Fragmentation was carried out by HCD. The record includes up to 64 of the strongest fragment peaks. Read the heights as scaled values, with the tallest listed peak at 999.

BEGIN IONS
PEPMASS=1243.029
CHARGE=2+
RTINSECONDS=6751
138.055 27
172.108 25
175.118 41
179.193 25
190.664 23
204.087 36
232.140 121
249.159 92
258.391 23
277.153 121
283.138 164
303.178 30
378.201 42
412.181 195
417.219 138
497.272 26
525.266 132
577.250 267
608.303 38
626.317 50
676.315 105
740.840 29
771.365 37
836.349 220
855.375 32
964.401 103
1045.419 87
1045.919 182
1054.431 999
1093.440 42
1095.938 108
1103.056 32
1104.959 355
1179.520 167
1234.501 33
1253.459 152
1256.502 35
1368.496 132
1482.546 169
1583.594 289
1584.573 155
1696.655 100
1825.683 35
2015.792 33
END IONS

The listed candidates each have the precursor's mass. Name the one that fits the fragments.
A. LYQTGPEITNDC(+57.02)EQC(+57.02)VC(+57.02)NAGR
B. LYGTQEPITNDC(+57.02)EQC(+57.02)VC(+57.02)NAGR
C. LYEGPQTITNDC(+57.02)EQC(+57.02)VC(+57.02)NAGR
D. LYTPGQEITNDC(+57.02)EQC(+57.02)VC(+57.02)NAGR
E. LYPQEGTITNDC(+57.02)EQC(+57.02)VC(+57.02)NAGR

D fits best. Matched fragment ions of the b and y series: 16 for A, 16 for B, 16 for C, 18 for D and 16 for E.

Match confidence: secure
Marked peaks: {"1054.431": "y18²⁺", "1104.959": "y19²⁺", "1583.594": "y13", "577.250": "y5", "836.349": "y7", "412.181": "int. PGQE", "1045.919": "y18-NH3²⁺", "1482.546": "y12", "283.138": "int. PGQ", "1253.459": "y10", "417.219": "y4", "525.266": "int. PGQEI", "1368.496": "y11", "277.153": "b2", "232.140": "y2", "1095.938": "y19-H2O²⁺", "676.315": "y6", "964.401": "y8", "1696.655": "y14", "249.159": "a2", "1045.419": "y18-H2O²⁺", "378.201": "b3", "1093.440": "y9", "175.118": "y1", "771.365": "b7-H2O", "1234.501": "precursor-NH3²⁺", "303.178": "y3"}